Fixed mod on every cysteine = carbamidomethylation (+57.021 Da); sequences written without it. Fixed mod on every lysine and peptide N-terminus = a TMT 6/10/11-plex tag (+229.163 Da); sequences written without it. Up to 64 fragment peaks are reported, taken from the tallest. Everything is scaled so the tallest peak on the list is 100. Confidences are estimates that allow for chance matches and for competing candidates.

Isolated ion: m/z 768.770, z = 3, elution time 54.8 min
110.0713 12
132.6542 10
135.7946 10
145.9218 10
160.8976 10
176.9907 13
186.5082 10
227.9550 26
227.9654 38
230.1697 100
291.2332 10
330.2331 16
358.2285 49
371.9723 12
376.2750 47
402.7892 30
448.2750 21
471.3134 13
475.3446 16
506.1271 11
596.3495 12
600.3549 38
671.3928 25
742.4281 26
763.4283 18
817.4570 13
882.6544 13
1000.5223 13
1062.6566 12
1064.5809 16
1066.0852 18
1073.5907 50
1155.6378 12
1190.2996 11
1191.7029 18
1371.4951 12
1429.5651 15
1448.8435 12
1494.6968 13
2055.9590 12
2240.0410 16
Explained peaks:
376.2750	y1 +K
402.7892	y3 2+ +AK
1062.6566	y5 +EE
1191.7029	y6 +E
596.3495	y6 2+
1448.8435	y9 +GSL
817.4570	y11 2+ +AN
358.2285	b1 +Q
471.3134	b2 +L
600.3549	b3 +E
671.3928	b4 +A
742.4281	b5 +A
1000.5223	b8 +NGS
330.2331	a1
230.1697	intact tag
Peptide matches:
1. QLEAANGSLEEEAKK [99%]
Chemical formula: C91[13C]12H173N22[15N]3O33
Calculated monoisotopic mass: 2303.2941 Da
Matched intensity: 50%
Bond coverage: 11 of 14
Stretches of unproven order: G7-S8, A13-K14

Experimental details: The biological material was derived from Drosophila melanogaster. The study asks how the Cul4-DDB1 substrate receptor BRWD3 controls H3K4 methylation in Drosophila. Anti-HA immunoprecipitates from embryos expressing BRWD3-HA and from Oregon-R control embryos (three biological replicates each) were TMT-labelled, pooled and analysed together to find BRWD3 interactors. Sample conditions: material: embryos; time: 18-24 h after egg laying; extract: anti-HA immunoprecipitation; mixed conditions: BRWD3-HA IP and Oregon-R control IP, 3 replicates each. Cleaved with trypsin. Instrument used: Orbitrap Fusion. Fragmentation used: HCD.